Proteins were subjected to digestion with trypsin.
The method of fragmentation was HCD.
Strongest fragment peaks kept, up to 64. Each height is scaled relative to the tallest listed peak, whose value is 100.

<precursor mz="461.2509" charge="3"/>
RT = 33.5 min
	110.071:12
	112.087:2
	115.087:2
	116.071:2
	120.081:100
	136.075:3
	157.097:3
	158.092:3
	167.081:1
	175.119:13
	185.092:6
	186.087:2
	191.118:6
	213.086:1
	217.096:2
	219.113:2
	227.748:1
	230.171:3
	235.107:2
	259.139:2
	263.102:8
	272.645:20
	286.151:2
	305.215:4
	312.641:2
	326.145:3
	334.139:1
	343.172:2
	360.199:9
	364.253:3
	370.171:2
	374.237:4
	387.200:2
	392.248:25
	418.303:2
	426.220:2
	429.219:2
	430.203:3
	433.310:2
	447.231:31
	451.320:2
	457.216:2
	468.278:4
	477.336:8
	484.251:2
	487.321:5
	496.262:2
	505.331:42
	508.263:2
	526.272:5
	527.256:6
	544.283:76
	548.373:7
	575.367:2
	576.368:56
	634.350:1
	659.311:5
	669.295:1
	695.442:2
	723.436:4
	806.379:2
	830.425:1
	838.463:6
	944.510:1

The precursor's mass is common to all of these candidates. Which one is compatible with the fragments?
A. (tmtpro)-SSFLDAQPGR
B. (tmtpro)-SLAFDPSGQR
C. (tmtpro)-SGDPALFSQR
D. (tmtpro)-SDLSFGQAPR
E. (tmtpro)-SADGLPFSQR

Which one? B, (tmtpro)-SLAFDPSGQR. Matched b and y ions per candidate: 2 for A, 12 for B, 2 for C, 2 for D and 2 for E.

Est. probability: 99%
What each peak is:
120.08  imm F
544.28  y5
576.37  b3
505.33  b2
447.23  y4
392.25  b1
272.65  y5(2+)
175.12  y1
360.20  y3
263.10  internal FD
477.34  a2
548.37  a3
527.26  y5-17
185.09  internal PS
838.46  b5
191.12  internal AF-28
526.27  y5-18
659.31  y6
487.32  b2-18
305.22  whole tag
723.44  b4
430.20  y4-17
158.09  y1-17
157.10  internal PS-28
364.25  a1
370.17  internal PSGQ
235.11  internal FD-28
186.09  internal GQ
429.22  y4-18
219.11  internal AF
343.17  y3-17
286.15  y2-17
112.09  imm R-17
806.38  y7
695.44  a4
167.08  internal PS-18
334.14  internal AFD
213.09  internal DP